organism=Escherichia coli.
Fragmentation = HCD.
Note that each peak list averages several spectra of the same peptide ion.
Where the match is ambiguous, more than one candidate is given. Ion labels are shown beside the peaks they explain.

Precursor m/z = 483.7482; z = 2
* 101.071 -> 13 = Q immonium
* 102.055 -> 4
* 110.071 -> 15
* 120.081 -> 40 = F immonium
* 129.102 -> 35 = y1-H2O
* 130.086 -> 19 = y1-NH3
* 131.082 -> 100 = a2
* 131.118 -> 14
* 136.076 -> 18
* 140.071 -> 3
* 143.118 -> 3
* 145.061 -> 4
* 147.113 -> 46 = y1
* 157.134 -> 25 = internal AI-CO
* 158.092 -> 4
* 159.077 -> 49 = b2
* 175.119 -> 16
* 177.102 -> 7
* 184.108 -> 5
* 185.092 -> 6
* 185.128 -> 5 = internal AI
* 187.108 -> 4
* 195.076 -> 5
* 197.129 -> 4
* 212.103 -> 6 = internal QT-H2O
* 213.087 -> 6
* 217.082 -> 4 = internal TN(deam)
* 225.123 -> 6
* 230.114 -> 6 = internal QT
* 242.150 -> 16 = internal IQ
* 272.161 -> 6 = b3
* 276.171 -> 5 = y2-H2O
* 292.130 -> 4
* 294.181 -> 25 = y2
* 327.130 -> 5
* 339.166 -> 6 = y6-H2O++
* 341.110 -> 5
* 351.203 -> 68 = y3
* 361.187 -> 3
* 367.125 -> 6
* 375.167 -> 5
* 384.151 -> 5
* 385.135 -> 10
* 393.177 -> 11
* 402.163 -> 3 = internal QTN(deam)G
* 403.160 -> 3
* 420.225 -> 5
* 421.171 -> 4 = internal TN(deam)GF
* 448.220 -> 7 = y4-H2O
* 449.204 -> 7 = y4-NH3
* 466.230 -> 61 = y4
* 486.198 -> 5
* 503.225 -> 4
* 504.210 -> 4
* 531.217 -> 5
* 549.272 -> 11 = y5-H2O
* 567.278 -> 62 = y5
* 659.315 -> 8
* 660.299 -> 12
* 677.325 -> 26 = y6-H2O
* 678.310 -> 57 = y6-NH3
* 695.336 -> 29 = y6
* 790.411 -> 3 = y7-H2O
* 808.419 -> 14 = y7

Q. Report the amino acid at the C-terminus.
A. Lysine, symbol K.

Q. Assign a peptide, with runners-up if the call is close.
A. SAIQTN(deam)GFK
Confidence: 0.99
Other possibilities: none

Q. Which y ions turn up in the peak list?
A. y1, y2, y3, y4, y5, y6 and y7.

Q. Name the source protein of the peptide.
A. Cold shock-like protein CspE (cspE, P0A972), residues 34 to 42.

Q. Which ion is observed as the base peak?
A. At m/z 131.082 the ion is a2, which denotes the first 2 residues (SA), charge 1+, minus CO.

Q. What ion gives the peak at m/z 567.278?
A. The m/z 567.278 peak is y5, meaning the last 5 residues (TNGFK), charge 1+.